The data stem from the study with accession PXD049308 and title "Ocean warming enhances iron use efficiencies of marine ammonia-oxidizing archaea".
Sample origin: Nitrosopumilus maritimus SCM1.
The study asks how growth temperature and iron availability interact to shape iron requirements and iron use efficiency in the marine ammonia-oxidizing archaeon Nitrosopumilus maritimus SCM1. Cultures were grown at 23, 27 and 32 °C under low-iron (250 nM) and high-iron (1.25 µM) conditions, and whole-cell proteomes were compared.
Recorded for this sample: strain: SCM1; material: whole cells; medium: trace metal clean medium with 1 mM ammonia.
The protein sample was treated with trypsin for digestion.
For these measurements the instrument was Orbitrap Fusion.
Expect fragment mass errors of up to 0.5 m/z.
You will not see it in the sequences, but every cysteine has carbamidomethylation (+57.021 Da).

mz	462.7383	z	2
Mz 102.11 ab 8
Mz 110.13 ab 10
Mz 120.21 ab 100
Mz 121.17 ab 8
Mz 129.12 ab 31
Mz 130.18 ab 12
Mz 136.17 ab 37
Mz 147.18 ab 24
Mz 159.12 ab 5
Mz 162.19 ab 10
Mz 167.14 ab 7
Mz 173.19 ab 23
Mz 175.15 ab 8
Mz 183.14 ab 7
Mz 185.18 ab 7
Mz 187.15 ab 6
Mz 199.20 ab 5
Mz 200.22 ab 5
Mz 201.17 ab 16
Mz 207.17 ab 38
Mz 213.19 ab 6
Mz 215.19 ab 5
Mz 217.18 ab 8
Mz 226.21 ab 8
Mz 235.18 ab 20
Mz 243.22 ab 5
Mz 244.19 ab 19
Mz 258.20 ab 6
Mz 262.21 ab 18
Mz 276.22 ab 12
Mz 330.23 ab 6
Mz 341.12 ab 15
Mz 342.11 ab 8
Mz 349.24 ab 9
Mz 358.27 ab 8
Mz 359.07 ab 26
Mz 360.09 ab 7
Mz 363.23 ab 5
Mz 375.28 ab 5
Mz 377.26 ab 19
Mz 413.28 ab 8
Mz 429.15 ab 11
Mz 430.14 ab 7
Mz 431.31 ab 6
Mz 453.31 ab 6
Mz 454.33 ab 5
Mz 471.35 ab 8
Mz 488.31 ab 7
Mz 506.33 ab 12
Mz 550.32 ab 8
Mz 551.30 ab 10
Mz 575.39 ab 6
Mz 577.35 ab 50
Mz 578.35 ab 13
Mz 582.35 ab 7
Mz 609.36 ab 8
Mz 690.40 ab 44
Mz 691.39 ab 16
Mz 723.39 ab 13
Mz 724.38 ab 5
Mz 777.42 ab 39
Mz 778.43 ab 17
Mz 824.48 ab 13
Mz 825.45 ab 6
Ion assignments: y1 +K (147.18); y2 +E (276.22); y3 +T (377.26); y4 +E (506.33); y5 +A (577.35); y6 +I (690.40); y7 +S (777.42); b2 +FS (235.18); b7 (778.43); y1-H2O (129.12); y2-H2O (258.20); y4-H2O (488.31); b2-H2O (217.18); b3-H2O (330.23); a2 (207.17); y5 isotope (578.35); y6 isotope (691.39)
Ranked matches:
#1 FSIAETEK 0.99
PTMs: none; Theoretical neutral mass: 923.4600 Da; Precursor mass error: +2.2 ppm; Explained intensity: 40%; Source protein: Isoleucine--tRNA ligase (Nmar_1120, A9A4N8); Stretches of unproven order: none